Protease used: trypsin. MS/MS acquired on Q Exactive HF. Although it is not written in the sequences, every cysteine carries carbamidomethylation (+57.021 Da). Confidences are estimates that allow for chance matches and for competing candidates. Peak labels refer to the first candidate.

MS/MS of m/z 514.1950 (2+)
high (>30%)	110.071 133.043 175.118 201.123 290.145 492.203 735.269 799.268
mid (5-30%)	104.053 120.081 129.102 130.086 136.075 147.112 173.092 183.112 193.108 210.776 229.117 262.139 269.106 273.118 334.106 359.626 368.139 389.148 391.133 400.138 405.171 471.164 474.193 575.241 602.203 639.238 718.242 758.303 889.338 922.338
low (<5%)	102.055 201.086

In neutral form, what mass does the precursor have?
Multiplying (m/z − 1.00728) by 2 gives a neutral mass of 1026.375 Da.

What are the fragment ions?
{"a_2": 201.123, "y_6-64": 735.269, "y_2": 290.145, "y_6": 799.268, "y_4": 492.203, "C(cam) immonium": 133.043, "y_1": 175.118, "y_5": 639.238, "y_5-64": 575.241, "y_6^2": 400.138, "b_2": 229.117, "y_6-64^2": 368.139, "b_3": 389.148, "y_6-18^2": 391.133, "M immonium": 104.053, "y_3": 405.171, "y_4-18": 474.193, "y_2-17": 273.118}

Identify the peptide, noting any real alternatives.
* DLCM(ox)SDDR (prob. 99%)

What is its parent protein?
Uncharacterized protein LOC116287358 isoform X1 (LOC116287358, A0A6P8H366, Actinia tenebrosa), residues 617 to 624; the same sequence is also encoded elsewhere (other genes: 1).